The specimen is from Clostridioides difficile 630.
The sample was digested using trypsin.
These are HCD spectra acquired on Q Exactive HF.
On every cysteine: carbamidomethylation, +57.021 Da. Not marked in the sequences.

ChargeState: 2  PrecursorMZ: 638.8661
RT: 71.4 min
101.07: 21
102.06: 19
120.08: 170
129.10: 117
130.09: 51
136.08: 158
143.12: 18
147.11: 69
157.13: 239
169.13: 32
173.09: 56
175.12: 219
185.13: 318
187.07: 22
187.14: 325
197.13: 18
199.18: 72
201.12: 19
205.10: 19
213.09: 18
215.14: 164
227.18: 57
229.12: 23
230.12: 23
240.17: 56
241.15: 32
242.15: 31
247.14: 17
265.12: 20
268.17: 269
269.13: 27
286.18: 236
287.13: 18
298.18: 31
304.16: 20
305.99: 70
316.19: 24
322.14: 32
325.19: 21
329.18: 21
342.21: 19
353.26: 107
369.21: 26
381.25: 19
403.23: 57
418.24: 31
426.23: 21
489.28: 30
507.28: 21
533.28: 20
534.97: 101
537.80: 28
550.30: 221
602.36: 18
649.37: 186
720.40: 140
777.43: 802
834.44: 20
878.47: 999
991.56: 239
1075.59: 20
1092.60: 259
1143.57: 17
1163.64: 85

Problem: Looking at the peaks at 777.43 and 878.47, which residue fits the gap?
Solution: The spacing comes out at 101.04. That corresponds to threonine (T), residue mass 101.05.

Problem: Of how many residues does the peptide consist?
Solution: A total of 12 residues.

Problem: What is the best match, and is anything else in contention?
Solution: LATLTGAVFVER
Probability correct: 0.99

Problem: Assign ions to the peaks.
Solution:
m/z 102.06: immonium E
m/z 120.08: immonium F
m/z 157.13: a2
m/z 173.09: int(AT)
m/z 175.12: y1
m/z 185.13: b2
m/z 187.14: int(TL-CO)
m/z 197.13: int(TL-H2O)
m/z 201.12: int(VE-CO)
m/z 215.14: int(TL)
m/z 229.12: int(VE)
m/z 230.12: int(TGA)
m/z 247.14: int(VF)
m/z 268.17: b3-H2O
m/z 286.18: b3
m/z 287.13: y2-NH3
m/z 298.18: int(TLT-H2O)
m/z 304.16: y2
m/z 316.19: int(TLT)
m/z 329.18: int(TGAV)
m/z 381.25: b4-H2O
m/z 403.23: y3
m/z 537.80: y10-H2O++
m/z 550.30: y4
m/z 649.37: y5
m/z 720.40: y6
m/z 777.43: y7
m/z 878.47: y8
m/z 991.56: y9
m/z 1092.60: y10
m/z 1163.64: y11

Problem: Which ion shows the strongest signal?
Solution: What appears at m/z 878.47 is y8, namely the last 8 residues (TGAVFVER), charge 1+.

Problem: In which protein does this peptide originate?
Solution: Ferredoxin/flavodoxin oxidoreductase,beta subunit (CD630_01170, Q18CK7), residues 164 to 175.